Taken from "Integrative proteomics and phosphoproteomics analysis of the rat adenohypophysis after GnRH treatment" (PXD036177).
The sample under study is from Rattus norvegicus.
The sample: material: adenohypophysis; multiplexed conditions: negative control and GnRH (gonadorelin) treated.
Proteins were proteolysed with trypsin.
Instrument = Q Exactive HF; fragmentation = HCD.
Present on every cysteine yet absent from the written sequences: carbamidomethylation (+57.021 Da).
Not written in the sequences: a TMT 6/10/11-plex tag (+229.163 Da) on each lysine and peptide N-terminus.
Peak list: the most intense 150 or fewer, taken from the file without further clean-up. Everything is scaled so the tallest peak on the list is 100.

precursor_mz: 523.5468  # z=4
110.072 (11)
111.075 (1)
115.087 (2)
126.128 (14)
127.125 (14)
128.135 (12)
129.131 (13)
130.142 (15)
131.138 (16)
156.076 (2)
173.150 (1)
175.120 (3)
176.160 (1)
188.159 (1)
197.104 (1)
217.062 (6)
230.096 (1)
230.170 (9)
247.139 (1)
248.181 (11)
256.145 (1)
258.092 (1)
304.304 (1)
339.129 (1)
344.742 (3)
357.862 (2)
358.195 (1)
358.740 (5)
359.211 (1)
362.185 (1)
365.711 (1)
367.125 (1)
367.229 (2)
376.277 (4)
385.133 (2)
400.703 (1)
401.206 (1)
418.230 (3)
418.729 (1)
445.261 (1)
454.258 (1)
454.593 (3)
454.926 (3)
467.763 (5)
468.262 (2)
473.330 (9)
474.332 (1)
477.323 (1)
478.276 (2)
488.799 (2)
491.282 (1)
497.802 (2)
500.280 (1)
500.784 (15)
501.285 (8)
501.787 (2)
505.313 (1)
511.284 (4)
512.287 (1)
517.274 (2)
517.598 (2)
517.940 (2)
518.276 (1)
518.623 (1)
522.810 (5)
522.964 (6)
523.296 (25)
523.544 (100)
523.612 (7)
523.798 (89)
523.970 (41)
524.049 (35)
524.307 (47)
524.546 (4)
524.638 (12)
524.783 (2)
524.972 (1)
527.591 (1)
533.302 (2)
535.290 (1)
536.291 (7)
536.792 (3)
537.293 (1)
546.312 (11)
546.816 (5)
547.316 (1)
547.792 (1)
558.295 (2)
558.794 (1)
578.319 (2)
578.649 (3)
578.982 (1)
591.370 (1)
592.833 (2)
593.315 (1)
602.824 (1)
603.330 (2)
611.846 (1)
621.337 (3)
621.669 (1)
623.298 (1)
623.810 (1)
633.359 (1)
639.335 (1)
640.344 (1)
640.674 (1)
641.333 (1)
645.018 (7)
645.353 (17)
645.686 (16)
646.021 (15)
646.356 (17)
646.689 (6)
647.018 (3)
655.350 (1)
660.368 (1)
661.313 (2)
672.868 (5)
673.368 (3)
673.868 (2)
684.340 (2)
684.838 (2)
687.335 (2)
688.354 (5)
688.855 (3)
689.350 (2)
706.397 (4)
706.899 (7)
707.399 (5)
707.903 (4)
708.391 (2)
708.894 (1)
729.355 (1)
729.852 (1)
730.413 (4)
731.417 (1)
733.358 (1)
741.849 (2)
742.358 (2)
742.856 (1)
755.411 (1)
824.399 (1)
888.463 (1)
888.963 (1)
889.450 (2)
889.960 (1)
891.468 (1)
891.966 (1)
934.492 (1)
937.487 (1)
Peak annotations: 376.277 (y1+), 473.330 (y2+), 633.359 (y3+), 730.413 (y4+), 365.711 (y4++), 500.784 (y7++), 558.295 (y8++), 688.354 (y10++), 578.319 (y11+++), 359.211 (b1+), 358.740 (b2++), 488.799 (b4++), 546.312 (b5++), 603.330 (b7++), 454.593 (b8+++), 672.868 (b8-NH3++), 523.544 (precursor++++), 230.170 (tag ion), 126.128 (tag reporter), 127.125 (tag reporter), 128.135 (tag reporter), 129.131 (tag reporter), 130.142 (tag reporter), 131.138 (tag reporter), 454.926 (b8+++ isotope), 474.332 (y2+ isotope), 501.285 (y7++ isotope), 501.787 (y7++ 2nd isotope), 523.798 (precursor++++ isotope), 524.049 (precursor++++ 2nd isotope), 546.816 (b5++ isotope), 547.316 (b5++ 2nd isotope), 558.794 (y8++ isotope), 578.649 (y11+++ isotope), 578.982 (y11+++ 2nd isotope), 673.368 (b8-NH3++ isotope), 673.868 (b8-NH3++ 2nd isotope), 688.855 (y10++ isotope), 731.417 (y4+ isotope)
Peptide: EKPYN[Deamidated]GGRPCPK
Confidence: high
Other possibilities: n/a
Molecular formula: C84[13C]12H154N21[15N]3O25S
Calculated monoisotopic mass: 2090.1551 Da
Precursor error: +1.4 ppm
Share of listed intensity explained: 51%
Backbone bonds with an ion: 9 of 11
Residues the ladder does not order: P3-Y4